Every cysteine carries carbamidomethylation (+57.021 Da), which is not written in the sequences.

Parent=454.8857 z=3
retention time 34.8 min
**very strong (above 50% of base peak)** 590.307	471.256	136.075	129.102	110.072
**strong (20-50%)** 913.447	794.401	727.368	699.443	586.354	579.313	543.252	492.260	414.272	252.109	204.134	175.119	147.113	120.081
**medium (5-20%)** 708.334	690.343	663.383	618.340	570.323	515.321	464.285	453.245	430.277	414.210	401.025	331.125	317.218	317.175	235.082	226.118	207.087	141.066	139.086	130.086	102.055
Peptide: HNPTWHCVVGR
Est. probability: 99%
Next best: none
PTMs: only the fixed ones
Elemental formula: C59H87N21O15S
Calculated monoisotopic mass: 1361.6411 Da
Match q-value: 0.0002
Observed mass: 1361.635 Da
Interpreted peaks:
- y1 +R, 175.119
- y4 +VVG, 430.277
- y5 +C, 590.307
- y6 +H, 727.368
- y7 +W, 913.447
- b2 +HN, 252.109
- b2-NH3, 235.082
- H immonium, 110.072
Probably co-isolated: KAAEAVSQDFIGK (3+), giving y1 147.113, y2 204.134, y3 317.218, y4 464.285, b5 471.256, b6 570.323, y5 579.313, y7 794.401

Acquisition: The analysed material came from Schistosoma mansoni. Recorded for this sample: material: esophageal fragment of adult worm; time: adult, 45 days after mouse infection. Protein cleavage by trypsin. Instrument | Q Exactive HF.